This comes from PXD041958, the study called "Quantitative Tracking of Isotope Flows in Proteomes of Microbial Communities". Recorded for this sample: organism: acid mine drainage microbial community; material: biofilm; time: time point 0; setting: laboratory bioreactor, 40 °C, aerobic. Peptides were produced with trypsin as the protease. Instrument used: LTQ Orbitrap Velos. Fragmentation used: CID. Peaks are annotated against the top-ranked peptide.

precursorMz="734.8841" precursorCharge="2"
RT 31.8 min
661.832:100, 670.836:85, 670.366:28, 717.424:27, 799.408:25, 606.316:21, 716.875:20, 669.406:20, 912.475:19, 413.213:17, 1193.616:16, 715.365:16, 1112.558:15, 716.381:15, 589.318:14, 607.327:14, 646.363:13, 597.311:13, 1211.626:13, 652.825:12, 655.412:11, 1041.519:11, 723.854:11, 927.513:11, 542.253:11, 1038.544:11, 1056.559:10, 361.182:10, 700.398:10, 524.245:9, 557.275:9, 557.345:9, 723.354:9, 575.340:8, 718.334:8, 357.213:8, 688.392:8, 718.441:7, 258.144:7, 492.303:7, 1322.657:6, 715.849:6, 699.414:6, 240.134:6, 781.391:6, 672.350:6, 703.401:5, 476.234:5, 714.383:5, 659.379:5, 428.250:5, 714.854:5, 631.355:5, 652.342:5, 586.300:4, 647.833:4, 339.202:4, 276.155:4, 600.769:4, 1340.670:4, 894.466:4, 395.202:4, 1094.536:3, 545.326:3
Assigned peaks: 276.155 [y2 +EK] | 413.213 [y3 +H] | 542.253 [y4 +E] | 912.475 [y7 +LEK] | 1041.519 [y8 +Q(+0.98)] | 1112.558 [y9 +A] | 1211.626 [y10 +V] | 606.316 [y10++] | 1340.670 [y11 +E] | 670.836 [y11++] | 258.144 [b2 +KE] | 357.213 [b3 +V] | 428.250 [b4 +A] | 927.513 [b8] | 1056.559 [b9 +E] | 1193.616 [b10 +H] | 597.311 [b10++] | 1322.657 [b11 +E] | 661.832 [b11++] | 395.202 [y3-H2O] | 524.245 [y4-H2O] | 652.342 [y5-H2O] | 894.466 [y7-H2O] | 1094.536 [y9-H2O] | 240.134 [b2-H2O] | 339.202 [b3-H2O] | 1038.544 [b9-H2O] | 652.825 [b11-H2O++]
Best match: KEVAQ(+0.98)LEKEHEK
ID confidence: confident, 99%
Competing matches: none in contention
Molecular formula: C63H105N17O23; Monoisotopic mass: 1467.7569 Da; Intensity explained: 54%; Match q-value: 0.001; Order not shown by the fragments: L6-K8